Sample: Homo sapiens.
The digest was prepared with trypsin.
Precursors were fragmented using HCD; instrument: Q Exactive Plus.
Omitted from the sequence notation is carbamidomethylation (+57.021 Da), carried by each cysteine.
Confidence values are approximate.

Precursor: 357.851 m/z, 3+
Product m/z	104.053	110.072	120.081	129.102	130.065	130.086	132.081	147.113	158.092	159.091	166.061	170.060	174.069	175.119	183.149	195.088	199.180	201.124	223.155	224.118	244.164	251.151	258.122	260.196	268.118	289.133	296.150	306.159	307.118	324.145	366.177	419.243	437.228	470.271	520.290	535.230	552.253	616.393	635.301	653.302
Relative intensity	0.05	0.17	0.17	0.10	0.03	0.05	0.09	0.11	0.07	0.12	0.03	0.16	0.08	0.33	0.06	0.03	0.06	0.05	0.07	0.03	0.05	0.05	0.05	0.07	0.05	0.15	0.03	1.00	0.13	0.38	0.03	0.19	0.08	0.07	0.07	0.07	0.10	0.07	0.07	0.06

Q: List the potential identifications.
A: WHIDTIMR
Est. probability: 0.99

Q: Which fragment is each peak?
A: y2 (306.159); b2 (324.145); y1 (175.119); y3 (419.243); imm(H) (110.072); y2-NH3 (289.133); imm(W) (159.091); b4 (552.253); b3 (437.228); y1-NH3 (158.092); internal HI-CO (223.155); y4 (520.290); b5 (653.302); internal HI (251.151); imm(M) (104.053); internal HID (366.177); a2 (296.150)

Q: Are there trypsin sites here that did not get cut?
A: Zero missed sites.